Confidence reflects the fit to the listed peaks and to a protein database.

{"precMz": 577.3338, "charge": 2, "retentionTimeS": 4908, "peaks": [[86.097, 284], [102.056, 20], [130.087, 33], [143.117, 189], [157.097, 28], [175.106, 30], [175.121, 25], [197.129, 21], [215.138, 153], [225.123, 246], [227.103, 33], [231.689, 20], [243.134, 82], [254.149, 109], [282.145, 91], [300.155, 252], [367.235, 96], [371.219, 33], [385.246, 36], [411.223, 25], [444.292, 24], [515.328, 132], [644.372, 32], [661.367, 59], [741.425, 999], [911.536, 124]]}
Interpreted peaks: [(86.097, "Imm-L/I"), (102.056, "a1"), (157.097, "internal VG"), (175.121, "y1"), (215.138, "a2"), (225.123, "b2-H2O"), (227.103, "internal PE"), (243.134, "b2"), (282.145, "b3-H2O"), (300.155, "b3"), (371.219, "y7(2+)"), (411.223, "internal IPEA"), (444.292, "y4"), (515.328, "y5"), (644.372, "y6"), (741.425, "y7"), (911.536, "y9")]
Peptide call: ELGIPEAIVGR [fair] / ELGLPEAIVGR [speculative]
Leucine and isoleucine cannot be told apart here.

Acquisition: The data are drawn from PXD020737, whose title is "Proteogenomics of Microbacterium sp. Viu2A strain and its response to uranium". This one is from Microbacterium sp. Experimental condition: strain: Viu2A. Proteolysis was carried out with trypsin. What were the spectra measured on? Q Exactive HF.